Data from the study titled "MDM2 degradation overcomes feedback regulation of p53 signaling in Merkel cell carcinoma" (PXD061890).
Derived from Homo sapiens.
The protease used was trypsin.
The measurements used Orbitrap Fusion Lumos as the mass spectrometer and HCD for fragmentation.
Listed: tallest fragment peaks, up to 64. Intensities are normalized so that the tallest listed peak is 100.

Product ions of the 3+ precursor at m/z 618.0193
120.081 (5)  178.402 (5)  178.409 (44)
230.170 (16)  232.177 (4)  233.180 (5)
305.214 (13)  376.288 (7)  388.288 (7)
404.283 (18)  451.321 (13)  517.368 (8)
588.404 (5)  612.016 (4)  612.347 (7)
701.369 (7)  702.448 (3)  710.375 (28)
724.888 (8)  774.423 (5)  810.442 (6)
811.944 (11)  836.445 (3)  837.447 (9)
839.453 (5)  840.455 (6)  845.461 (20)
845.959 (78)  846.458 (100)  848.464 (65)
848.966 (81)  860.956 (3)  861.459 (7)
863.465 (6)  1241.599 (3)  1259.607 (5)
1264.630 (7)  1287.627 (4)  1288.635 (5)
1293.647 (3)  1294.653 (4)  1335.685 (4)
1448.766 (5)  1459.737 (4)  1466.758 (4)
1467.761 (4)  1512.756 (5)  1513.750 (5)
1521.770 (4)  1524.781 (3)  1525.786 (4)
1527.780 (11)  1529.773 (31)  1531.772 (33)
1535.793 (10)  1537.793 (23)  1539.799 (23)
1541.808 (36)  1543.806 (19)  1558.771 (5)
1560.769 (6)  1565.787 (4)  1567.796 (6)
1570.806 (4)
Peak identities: {"y1 +K(+304.21)": 451.321, "y4 +SFE(+21.98)": 836.445, "y9": 1335.685, "y10 +L": 1448.766, "y10++": 724.888, "b1 +(+304.21)-V": 404.283, "b2 +L": 517.368, "b3 +A": 588.404, "b4 +N": 702.448, "a1": 376.288, "p-H2O+++": 612.016, "p-NH3+++": 612.347, "F immonium": 120.081, "intact tag": 305.214}
Top candidate: (+304.21)-VLANNSLSFEK(+304.21) + a sodium ion in place of a proton (+21.982 Da) (site open)
Probability: 40%